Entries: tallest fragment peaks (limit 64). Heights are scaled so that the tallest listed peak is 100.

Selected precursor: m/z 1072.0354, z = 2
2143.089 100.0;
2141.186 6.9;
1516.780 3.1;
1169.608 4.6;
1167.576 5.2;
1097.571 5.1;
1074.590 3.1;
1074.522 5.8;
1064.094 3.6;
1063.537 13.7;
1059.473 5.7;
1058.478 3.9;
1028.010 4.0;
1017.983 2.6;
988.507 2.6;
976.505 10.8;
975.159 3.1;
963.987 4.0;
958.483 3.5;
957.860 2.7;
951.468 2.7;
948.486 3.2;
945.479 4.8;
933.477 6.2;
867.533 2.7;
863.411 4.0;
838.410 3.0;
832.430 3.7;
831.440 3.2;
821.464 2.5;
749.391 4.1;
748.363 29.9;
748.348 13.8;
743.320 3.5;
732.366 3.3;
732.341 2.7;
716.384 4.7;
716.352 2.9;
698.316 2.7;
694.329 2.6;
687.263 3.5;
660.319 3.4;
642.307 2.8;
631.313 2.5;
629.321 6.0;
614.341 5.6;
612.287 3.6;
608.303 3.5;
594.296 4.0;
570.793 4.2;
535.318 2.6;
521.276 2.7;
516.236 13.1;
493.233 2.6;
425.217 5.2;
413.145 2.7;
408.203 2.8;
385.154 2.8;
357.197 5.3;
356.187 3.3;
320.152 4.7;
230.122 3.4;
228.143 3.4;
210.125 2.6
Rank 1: QVQC[Carbamidomethyl]ISFIAYK[Carbamidomethyl]PPSFTEA 40%
Fragment assignments:
748.35 → y7
1063.54 → p-17(2+)
516.24 → b4
976.51 → b8
933.48 → y8
629.32 → b5
1167.58 → y10
320.15 → y3
863.41 → b7
612.29 → b5-17
958.48 → y16(2+)
356.19 → b3
716.35 → b6
698.32 → b6-18
210.13 → b2-18

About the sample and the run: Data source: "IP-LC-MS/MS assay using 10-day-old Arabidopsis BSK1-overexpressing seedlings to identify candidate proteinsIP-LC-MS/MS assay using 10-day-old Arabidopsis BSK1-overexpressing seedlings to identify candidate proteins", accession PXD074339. Sample organism: Arabidopsis thaliana. The sample was digested using trypsin. MS2 spectra: CID, acquired on timsTOF Pro.